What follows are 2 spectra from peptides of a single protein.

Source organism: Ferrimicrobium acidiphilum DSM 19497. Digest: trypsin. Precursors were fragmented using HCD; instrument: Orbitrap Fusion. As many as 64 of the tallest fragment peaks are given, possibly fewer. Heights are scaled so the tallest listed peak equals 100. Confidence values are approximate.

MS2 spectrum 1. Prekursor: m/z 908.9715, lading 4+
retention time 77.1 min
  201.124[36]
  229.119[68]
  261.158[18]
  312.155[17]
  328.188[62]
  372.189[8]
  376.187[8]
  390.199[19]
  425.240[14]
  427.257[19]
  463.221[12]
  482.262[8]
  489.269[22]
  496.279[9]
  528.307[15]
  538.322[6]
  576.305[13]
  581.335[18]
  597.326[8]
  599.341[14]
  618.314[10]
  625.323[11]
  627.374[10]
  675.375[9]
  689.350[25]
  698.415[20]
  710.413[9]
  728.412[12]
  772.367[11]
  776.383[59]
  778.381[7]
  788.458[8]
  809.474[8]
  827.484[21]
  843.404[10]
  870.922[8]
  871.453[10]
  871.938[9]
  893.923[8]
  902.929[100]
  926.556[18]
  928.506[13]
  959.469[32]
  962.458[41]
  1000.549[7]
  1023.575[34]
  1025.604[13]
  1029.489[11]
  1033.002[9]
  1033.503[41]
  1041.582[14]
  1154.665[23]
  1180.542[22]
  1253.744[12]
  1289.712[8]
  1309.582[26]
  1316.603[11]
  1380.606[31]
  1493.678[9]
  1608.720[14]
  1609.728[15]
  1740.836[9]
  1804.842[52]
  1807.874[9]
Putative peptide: DLVVTAVETLLVSDLFLPVDIAEM[Oxidation]AWSAEVENK
Match confidence: 99%
Peak annotations:
201.124  a2
229.119  b2
261.158  y2
312.155  int PVD
328.188  b3
372.189  y3-H2O
376.187  int DLF
390.199  y3
425.240  int LPVD
427.257  b4
463.221  int SDLF
489.269  y4
496.279  int PVDIA
528.307  b5
581.335  b6-H2O
599.341  b6
618.314  y5
625.323  int PVDIAE
689.350  y6
698.415  b7
776.383  y7
893.923  y16-H2O(2+)
902.929  y16(2+)
928.506  b9
959.469  y17(2+)
962.458  y8
1023.575  b10-H2O
1033.002  y18(2+)
1033.503  y9
1041.582  b10
1154.665  b11
1180.542  y10
1253.744  b12
1309.582  y11
1380.606  y12
1493.678  y13
1608.720  y14
1609.728  y14 iso1
1804.842  y16

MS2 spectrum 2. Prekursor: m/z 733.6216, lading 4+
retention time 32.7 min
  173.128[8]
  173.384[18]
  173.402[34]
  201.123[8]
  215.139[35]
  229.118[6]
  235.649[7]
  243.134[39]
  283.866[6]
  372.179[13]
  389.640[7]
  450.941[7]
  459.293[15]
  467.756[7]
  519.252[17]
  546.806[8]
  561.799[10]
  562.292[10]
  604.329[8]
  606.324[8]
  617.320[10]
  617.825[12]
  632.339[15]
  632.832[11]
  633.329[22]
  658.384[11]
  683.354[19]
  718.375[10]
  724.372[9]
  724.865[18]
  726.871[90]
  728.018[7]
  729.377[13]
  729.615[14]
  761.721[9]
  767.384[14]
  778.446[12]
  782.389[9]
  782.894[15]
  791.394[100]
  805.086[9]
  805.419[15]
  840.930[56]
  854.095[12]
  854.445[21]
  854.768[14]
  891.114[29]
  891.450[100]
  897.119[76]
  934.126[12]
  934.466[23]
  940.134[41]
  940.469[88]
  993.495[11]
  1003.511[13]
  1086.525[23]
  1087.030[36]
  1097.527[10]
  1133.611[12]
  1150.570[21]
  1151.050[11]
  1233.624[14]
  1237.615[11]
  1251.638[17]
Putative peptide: IEEFLKGEGFTVESTGDADKGYVLQAK
Match confidence: 99%
Peak annotations:
201.123  y2-NH3
215.139  a2
229.118  int VE
243.134  b2
372.179  b3
459.293  y4
519.252  b4
546.806  y10(2+)
617.320  b11-H2O(2+)
617.825  b11-H2O(2+) iso1
632.832  y12(2+)
683.354  y13(2+)
726.871  y14(2+)
767.384  y22(3+)
778.446  y7
782.389  y15-H2O(2+)
782.894  y15-H2O(2+) iso1
791.394  y15(2+)
805.086  y23(3+)
805.419  y23(3+) iso1
840.930  y16(2+)
854.095  y24(3+)
891.450  y17(2+)
897.119  y25(3+)
940.134  y26(3+)
940.469  y26(3+) iso1
993.495  y19(2+)
1003.511  b9
1086.525  y21(2+)
1087.030  y21(2+) iso1
1097.527  b21-NH3(2+)
1150.570  b10
1233.624  b11-H2O
1251.638  b11

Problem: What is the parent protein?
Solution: Uncharacterized protein (FEAC_18280, A0A0D8FTL5).

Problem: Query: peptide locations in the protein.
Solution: IEEFLKGEGFTVESTGDADKGYVLQAK (23-49), DLVVTAVETLLVSDLFLPVDIAEMAWSAEVENK (87-119).

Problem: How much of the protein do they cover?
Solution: Out of 128 residues, 60; that is 47%.